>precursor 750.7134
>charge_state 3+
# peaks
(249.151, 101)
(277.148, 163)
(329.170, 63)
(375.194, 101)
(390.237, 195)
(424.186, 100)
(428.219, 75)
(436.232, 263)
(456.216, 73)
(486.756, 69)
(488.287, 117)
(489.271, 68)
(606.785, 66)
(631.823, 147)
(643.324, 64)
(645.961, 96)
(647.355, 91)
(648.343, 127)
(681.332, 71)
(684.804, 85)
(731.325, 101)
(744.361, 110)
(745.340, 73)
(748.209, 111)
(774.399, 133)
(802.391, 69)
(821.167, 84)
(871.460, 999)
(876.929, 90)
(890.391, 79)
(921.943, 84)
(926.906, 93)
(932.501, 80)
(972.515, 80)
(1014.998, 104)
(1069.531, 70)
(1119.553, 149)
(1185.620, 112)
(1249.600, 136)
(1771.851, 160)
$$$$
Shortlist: {"LYLAGELELEM[Oxidation]TPQGTLAER": 0.90}
Modified residues: oxidation on M11 | Formula: C98H160N24O34S | Mass error: -2.9 ppm | Matched intensity: 52% | Backbone bonds with an ion: 10 of 19 | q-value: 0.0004 | Measured neutral mass: 2249.118 Da
Peak assignments:
mz,ion
277.148,b2
375.194,y3
390.237,b3
436.232,y8++
486.756,y9++
488.287,y4
681.332,y12++
774.399,y7
802.391,y14++
871.460,y8
921.943,y17-H2O++
972.515,y9
1119.553,y10
1771.851,y16-H2O

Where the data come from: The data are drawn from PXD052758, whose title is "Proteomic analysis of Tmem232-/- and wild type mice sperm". The sample analysed here came from Mus musculus. Sample details: material: sperm from caudal epididymis; time: 8 weeks old; multiplexed genotypes: Tmem232 knockout and wild type. The peptides come from proteins digested with trypsin. The instrument in this experiment was timsTOF Pro. The software merged each recognised isotope cluster into one peak at charge 1.